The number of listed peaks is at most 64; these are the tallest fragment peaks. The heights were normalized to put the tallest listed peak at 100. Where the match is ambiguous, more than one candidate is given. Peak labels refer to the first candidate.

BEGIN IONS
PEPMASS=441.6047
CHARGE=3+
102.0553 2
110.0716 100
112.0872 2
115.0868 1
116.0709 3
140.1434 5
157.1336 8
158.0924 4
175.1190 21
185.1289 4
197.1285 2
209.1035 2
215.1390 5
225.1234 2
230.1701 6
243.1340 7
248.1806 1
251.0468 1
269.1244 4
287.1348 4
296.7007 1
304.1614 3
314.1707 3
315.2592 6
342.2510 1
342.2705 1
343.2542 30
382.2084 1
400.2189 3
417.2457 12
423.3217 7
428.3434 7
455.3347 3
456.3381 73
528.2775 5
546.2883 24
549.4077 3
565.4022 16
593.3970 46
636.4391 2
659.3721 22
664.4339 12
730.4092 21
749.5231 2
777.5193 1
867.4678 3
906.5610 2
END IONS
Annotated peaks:
110.0716 → Imm-H
456.3381 → b2
593.3970 → b3
343.2542 → b1
546.2883 → y4
659.3721 → y5
730.4092 → y6
175.1190 → y1
565.4022 → a3
664.4339 → b4
417.2457 → y3
157.1336 → internal AI-CO
243.1340 → internal IE
428.3434 → a2
230.1701 → whole tag
315.2592 → a1
528.2775 → y4-H2O
215.1390 → internal IE-CO
287.1348 → y2-NH3
185.1289 → internal AI
158.0924 → y1-NH3
400.2189 → y3-NH3
867.4678 → y7
304.1614 → y2
314.1707 → internal AIE
636.4391 → a4
102.0553 → Imm-E
112.0872 → Imm-R-NH3
906.5610 → b6
209.1035 → internal HA
749.5231 → a5
225.1234 → internal IE-H2O
777.5193 → b5
Likeliest peptide: [+229.1629]-LLHAIELER
Certainty: near certain, 99%
Calculated mass: 1321.7921 Da
Precursor error: +0.1 ppm
Bonds covered: 8 of 8
Neutral mass: 1321.792 Da

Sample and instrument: The sample analysed here came from Staphylococcus aureus. Cells or lysate treated with ticagrelor doses, heated across a temperature range; soluble protein collected, processed by modified SP3, trypsin-digested, TMT-labelled, analysed by shotgun LC-MS/MS on a Q Exactive Orbitrap. Protease: trypsin. Data were collected on Q Exactive.